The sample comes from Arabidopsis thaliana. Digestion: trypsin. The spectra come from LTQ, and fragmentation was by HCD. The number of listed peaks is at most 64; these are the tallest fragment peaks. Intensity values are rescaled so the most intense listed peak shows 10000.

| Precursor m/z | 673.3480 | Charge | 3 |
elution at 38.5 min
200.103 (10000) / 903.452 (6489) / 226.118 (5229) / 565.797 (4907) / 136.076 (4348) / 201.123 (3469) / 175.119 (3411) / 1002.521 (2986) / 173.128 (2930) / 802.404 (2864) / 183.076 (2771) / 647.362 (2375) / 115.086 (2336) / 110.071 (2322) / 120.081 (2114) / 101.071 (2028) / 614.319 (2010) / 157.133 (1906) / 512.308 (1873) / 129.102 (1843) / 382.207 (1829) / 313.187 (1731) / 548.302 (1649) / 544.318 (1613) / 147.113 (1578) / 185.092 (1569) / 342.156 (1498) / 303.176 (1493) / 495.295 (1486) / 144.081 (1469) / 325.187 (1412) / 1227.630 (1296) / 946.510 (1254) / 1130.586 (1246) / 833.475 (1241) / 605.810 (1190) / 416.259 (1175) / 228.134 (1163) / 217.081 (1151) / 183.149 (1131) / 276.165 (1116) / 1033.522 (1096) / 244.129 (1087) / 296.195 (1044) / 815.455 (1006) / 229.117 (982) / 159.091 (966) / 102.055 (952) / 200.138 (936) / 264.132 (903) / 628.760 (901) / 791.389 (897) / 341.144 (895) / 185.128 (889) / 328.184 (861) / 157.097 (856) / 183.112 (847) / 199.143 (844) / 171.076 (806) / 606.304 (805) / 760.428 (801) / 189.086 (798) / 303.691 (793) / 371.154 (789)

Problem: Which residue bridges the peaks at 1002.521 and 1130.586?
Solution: The gap comes to 128.065. The residue that fits is glutamine (Q), residue mass 128.059.

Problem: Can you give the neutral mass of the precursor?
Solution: The calculation (m/z − 1.00728) × 3 returns 2017.022 Da.

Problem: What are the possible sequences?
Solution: AQISIYDPQVTEEQIQR
Reliability: 99%

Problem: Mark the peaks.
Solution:
101.071  imm Q
102.055  imm E
136.076  imm Y
173.128  internal IS-CO
175.119  y1+
183.076  b2-NH3+
183.112  internal IS-H2O
200.103  b2+
200.138  internal QV-CO
201.123  internal IS
226.118  internal PQ
228.134  internal QV
303.176  y2+
313.187  b3+
325.187  internal PQV
341.144  internal DPQ
382.207  b4-H2O+
416.259  y3+
495.295  b5-H2O+
544.318  y4+
565.797  y9++
605.810  y10-NH3++
614.319  y10++
791.389  b7+
802.404  y6+
903.452  y7+
1002.521  y8+
1130.586  y9+
1227.630  y10+

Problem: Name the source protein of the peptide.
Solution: UDP-glucose 6-dehydrogenase 4 (UGD4, Q9FM01), residues 358 to 374.

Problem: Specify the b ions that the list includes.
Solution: b2, b3 and b7.

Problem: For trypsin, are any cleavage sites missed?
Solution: Zero.

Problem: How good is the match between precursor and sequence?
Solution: +5.2 ppm, based on a calculated m/z of 673.3445.